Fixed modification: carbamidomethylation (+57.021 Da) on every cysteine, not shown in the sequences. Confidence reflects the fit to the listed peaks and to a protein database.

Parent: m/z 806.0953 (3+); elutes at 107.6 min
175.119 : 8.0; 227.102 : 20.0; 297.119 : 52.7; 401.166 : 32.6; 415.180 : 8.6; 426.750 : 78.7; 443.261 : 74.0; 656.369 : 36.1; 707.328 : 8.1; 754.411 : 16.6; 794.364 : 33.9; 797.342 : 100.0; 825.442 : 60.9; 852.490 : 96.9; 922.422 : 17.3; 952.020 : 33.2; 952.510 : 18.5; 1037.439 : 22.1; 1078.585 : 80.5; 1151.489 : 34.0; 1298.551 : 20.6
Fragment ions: 443.261 [y4] | 656.369 [y7 +AAA] | 852.490 [y9 +PV] | 426.750 [y9^2+] | 1078.585 [y11 +PE] | 952.020 [y20^2+] | 401.166 [b4] | 227.102 [int. PE]
ID: AVDDLPASEKAVAAPEPVAAAPQAK (prob. 0.90)
PTMs: none
Calculated mass: 2415.2646 Da
Bonds covered: 6 of 24
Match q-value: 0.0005
From protein: DUF4174 domain-containing protein (PP_2396, Q88K95)
Taxon: Pseudomonas putida
Observed mass: 2415.264 Da
Stretches of unproven order: A1-D4, P6-A14, P15-E16, P17-V18, P22-K25
Probably co-isolated: QGQFNDQSSCWVR, charge 2, m/z 806.35; its peaks: 175.119 [y1] | 707.328 [y5] | 794.364 [y6] | 922.422 [y7] | 1037.439 [y8] | 1151.489 [y9] | 1298.551 [y10]

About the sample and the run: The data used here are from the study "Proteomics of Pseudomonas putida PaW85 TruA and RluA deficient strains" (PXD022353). Material from Pseudomonas putida KT2440 was analysed. The study asks how loss of the tRNA pseudouridine synthases TruA or RluA changes the proteome of Pseudomonas putida, in relation to an elevated mutation frequency. Wild-type, truA deletion and rluA deletion strains were grown in three independent cultures each to mid-log phase and compared by label-free whole-cell proteomics. Recorded for this sample: strain: PaW85 (KT2440 isogenic); material: whole cells; genotype: wild type; medium: M9 glucose + casamino acids; time: mid-log phase. Enzyme used for proteolysis: trypsin. Measured on LTQ Orbitrap XL.